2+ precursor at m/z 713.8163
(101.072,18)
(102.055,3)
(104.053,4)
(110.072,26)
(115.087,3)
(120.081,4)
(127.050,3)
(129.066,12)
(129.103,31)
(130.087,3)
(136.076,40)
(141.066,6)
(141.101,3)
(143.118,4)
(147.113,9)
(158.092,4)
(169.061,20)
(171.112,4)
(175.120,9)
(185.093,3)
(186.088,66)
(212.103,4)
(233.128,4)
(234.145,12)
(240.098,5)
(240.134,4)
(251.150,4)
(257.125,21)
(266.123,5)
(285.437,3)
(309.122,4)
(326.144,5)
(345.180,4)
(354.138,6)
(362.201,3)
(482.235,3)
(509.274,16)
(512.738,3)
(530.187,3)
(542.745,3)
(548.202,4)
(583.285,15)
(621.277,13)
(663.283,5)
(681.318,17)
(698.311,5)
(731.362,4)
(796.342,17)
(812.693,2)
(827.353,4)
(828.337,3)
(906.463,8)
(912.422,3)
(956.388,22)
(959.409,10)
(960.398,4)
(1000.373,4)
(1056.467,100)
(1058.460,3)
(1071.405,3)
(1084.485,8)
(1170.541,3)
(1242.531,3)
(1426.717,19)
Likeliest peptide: GQANPYDGDFQSK
Conf.: very strong
Alternatives: -
Modified residues: none
Molecular formula: C61H87N17O23
Precursor mass error: +1.4 ppm
Matched intensity: 64%
Bonds covered: 10 of 12
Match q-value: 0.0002
Neutral mass: 1425.618 Da
Order not fixed by the main ion series: G1-Q2, G8-D9
What each peak is: 101.072 -> imm. Q, 120.081 -> imm. F, 129.103 -> y1-18, 130.087 -> y1-17, 136.076 -> imm. Y, 147.113 -> y1, 158.092 -> a2, 169.061 -> b2-17, 186.088 -> b2, 212.103 -> int NP, 234.145 -> y2, 240.098 -> b3-17, 257.125 -> b3, 345.180 -> y3-17, 354.138 -> b4-17, 362.201 -> y3, 509.274 -> y4, 548.202 -> int PYDGD, 621.277 -> y11^2, 681.318 -> y6, 796.342 -> y7, 959.409 -> y8, 1056.467 -> y9

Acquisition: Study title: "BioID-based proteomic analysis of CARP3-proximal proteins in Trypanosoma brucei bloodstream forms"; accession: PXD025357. Organism(s): Trypanosoma brucei. Sample details: material: cells; time: bloodstream form. Protein cleavage by trypsin. These spectra were measured on Q Exactive. The software merged each recognised isotope cluster into one peak at charge 1.